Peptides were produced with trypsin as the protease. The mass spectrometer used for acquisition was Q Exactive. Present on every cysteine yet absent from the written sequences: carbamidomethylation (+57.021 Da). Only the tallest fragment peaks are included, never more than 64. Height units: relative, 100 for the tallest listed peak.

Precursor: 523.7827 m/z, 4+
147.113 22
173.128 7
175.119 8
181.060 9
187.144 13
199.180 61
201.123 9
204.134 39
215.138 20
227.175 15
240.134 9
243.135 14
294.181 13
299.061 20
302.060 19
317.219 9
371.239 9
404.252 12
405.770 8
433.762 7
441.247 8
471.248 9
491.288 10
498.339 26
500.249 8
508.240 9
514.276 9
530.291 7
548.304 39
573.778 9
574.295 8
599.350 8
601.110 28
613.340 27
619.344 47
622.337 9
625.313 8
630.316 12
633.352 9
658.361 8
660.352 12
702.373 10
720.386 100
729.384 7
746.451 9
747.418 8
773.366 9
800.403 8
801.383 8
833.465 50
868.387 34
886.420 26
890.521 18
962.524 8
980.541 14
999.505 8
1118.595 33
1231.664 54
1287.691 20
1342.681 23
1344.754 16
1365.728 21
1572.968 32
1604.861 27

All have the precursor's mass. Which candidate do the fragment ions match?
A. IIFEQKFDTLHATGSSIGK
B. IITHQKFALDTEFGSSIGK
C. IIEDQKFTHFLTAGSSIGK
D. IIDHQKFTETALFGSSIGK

IIEDQKFTHFLTAGSSIGK, option C. b and y ions matched to peaks: 9 for A, 8 for B, 16 for C and 10 for D.

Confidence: almost certain
Annotation: 147.113 is y1 | 173.128 is int(SI-CO) | 187.144 is int(LT-CO) | 199.180 is a2 | 201.123 is int(SI) | 204.134 is y2 | 215.138 is int(LT) | 227.175 is b2 | 243.135 is int(IE) | 317.219 is y3 | 404.252 is y4 | 471.248 is b4 | 491.288 is y5 | 514.276 is int(KFTH) | 530.291 is y6-H2O | 548.304 is y6 | 619.344 is y7 | 630.316 is b10(2+) | 660.352 is y18(3+) | 702.373 is y8-H2O | 720.386 is y8 | 747.418 is y14(2+) | 833.465 is y9 | 962.524 is y10-H2O | 980.541 is y10 | 1365.728 is y13 | 1604.861 is y15-NH3